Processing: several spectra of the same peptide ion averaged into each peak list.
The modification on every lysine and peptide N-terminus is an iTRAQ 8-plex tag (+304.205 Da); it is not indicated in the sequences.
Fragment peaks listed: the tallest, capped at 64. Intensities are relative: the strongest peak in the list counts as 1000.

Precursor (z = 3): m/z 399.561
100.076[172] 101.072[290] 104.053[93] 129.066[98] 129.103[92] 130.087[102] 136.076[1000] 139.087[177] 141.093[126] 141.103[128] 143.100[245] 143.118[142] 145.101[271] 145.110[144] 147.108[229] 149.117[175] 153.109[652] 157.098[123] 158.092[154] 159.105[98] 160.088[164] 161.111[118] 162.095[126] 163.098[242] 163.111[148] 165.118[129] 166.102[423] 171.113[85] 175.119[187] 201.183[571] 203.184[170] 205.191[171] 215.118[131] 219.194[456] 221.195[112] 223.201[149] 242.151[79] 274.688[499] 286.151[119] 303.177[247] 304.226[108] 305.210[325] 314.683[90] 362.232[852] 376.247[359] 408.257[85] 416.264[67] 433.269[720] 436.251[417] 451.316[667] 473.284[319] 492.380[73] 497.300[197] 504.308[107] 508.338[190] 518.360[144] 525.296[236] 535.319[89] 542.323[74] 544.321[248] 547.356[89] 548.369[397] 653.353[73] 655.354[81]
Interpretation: GYQAGIAGR (high, 99%)
Mods: only the fixed ones; Calculated monoisotopic mass: 1195.6616 Da; Bond coverage: 7 of 8; Species: Escherichia coli
Fragment annotation: 101.072 -> imm Q, 136.076 -> imm Y, 158.092 -> y1-NH3, 175.119 -> y1, 215.118 -> y2-NH3, 242.151 -> int. AGI, 286.151 -> y3-NH3, 303.177 -> y3, 305.210 -> cleaved tag, 362.232 -> b1, 416.264 -> y4, 473.284 -> y5, 497.300 -> a2, 525.296 -> b2, 544.321 -> y6, 653.353 -> b3, 655.354 -> y7-NH3

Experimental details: Sample organism: Escherichia coli. Precursors were fragmented using HCD.